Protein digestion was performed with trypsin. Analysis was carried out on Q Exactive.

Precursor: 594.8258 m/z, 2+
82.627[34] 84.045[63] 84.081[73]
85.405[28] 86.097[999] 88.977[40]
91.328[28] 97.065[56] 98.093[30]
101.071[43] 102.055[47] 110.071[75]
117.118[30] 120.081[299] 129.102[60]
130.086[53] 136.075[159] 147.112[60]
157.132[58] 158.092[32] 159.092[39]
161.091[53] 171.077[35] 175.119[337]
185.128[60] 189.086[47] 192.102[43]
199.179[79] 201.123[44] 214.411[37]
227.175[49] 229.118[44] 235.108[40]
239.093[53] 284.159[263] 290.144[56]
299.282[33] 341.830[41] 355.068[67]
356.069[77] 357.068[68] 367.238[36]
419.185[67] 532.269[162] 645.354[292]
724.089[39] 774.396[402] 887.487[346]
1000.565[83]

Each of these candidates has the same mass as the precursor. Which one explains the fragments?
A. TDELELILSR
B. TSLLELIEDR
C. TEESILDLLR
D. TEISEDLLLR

B, which is TSLLELIEDR.

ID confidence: 99%
Peak assignments: y1 at 175.12, y2 at 290.14, y3 at 419.19, y4 at 532.27, y5 at 645.35, y6 at 774.40, y7 at 887.49, y8 at 1000.57, b2 at 189.09, y1-NH3 at 158.09, b2-H2O at 171.08, b3-H2O at 284.16, a2 at 161.09, LL-CO internal at 199.18, SL internal at 201.12, LL internal at 227.18, immonium E-H2O at 84.05, immonium L/I at 86.10, immonium E at 102.06